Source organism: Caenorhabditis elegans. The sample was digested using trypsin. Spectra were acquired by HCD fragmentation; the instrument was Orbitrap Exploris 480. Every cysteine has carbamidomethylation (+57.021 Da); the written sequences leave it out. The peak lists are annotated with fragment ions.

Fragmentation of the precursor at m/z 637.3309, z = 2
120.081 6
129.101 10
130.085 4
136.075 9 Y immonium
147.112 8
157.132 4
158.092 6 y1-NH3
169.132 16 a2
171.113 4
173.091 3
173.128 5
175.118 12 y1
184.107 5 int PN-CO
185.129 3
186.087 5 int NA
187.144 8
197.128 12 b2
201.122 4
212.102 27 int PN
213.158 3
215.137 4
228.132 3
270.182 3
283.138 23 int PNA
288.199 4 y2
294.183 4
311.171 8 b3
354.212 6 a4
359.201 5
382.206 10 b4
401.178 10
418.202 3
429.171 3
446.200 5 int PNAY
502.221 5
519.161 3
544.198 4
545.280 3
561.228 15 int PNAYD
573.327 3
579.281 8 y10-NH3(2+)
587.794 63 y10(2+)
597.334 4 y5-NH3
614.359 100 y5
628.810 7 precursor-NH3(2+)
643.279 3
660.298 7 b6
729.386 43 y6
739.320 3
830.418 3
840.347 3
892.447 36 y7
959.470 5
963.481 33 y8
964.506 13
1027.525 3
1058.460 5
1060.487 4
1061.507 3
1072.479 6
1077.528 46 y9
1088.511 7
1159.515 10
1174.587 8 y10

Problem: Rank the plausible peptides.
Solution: VPNAYDPTQLR
How sure: 99%